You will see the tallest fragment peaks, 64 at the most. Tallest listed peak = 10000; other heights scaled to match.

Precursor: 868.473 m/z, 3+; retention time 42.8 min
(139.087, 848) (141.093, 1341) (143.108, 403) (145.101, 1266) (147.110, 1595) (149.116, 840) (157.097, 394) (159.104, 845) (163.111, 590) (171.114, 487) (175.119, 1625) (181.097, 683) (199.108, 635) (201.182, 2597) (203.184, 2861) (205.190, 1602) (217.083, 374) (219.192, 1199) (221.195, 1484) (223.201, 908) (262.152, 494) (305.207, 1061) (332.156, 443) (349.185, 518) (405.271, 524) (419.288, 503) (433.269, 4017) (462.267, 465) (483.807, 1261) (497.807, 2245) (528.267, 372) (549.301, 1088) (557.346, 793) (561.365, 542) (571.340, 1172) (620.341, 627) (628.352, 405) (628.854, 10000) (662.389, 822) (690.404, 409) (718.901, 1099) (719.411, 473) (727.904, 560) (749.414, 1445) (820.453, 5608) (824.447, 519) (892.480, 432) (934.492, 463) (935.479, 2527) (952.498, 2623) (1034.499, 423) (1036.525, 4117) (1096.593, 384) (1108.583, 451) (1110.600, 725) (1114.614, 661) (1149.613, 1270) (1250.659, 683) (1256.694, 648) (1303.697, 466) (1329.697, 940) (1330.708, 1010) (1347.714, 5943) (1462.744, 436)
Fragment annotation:
175.12,y_1
262.15,y_2
349.19,y_3
462.27,y_4
549.30,y_5
662.39,y_6
749.41,y_7
820.45,y_8
935.48,y_9
1036.53,y_10
1149.61,y_11
1250.66,y_12
1347.71,y_13
1462.74,y_14
433.27,b_1
497.81,b_3^2
571.34,b_4^2
1256.69,b_5
628.85,b_5^2
727.90,b_7^2
892.48,b_10^2
332.16,y_3-NH3
1329.70,y_13-H2O
1330.71,y_13-NH3
620.34,b_5-NH3^2
718.90,b_7-H2O^2
405.27,a_1
171.11,int(PT-CO)
181.10,int(PT-H2O)
199.11,int(PT)
217.08,int(TD)
528.27,int(PTITD)
824.45,int(K(+304.21)EFD)
Match: (+304.21)-QK(+304.21)EFDPTITDASLSLSSR
Estimated confidence: 0.99
Mods: an iTRAQ 8-plex tag on the N-terminus and an iTRAQ 8-plex tag on K2; Chemical formula: C99[13C]14H187N29[15N]2O38; Monoisotopic mass: 2602.4064 Da; Intensity explained: 64%; Bonds covered: 16 of 17; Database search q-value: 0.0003; Order not shown by the fragments: K2-E3

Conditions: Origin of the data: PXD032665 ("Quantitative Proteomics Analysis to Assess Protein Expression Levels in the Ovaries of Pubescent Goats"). The analysed material came from Capra hircus. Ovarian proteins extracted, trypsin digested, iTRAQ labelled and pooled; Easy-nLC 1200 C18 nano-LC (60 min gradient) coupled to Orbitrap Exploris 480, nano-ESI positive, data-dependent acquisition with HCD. Sample conditions: strain: Anhui white goat; material: ovary; itraq mix: prepubertal and pubertal ovaries. Protease for the digest: trypsin.